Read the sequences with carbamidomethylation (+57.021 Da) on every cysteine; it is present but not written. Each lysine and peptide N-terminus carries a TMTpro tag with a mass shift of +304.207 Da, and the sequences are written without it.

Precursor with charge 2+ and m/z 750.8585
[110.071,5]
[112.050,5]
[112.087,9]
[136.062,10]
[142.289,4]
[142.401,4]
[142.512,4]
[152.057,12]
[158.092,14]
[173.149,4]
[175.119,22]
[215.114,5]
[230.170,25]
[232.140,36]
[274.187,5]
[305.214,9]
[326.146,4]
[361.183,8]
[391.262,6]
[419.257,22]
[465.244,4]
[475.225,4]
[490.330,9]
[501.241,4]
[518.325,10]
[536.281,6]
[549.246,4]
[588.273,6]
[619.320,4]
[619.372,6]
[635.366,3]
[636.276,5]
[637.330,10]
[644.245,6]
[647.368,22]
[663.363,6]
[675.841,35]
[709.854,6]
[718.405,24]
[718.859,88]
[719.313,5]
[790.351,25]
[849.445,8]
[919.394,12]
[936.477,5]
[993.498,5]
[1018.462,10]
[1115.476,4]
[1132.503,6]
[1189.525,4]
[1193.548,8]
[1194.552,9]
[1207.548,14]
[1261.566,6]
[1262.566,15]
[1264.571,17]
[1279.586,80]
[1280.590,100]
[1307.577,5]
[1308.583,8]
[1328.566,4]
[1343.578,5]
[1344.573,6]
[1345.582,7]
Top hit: NVEAMSGM[Oxidation]EGR
How sure: 0.65
Could also be: NVEAM[Oxidation]SGMEGR, 0.35
The site of the modification is ambiguous.
Measured neutral mass: 1499.702 Da
Fragment ions for the leading candidate:
m/z 112.087: Imm-R-17
m/z 158.092: y1-17
m/z 175.119: y1
m/z 215.114: y2-17
m/z 232.140: y2
m/z 305.214: intact tag
m/z 361.183: y3
m/z 391.262: a1
m/z 419.257: b1
m/z 490.330: a2
m/z 501.241: y5-64
m/z 518.325: b2
m/z 588.273: y6-64
m/z 619.372: a3
m/z 647.368: b3
m/z 718.405: b4
m/z 718.859: precursor-64(2+)
m/z 719.313: y7-64
m/z 790.351: y8-64
m/z 849.445: b5
m/z 919.394: y9-64
m/z 936.477: b6
m/z 993.498: b7
m/z 1018.462: y10-64
m/z 1308.583: b10-18

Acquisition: organism=Homo sapiens. Digestion was done with trypsin. Instrument: Orbitrap Exploris 480; fragmentation: HCD.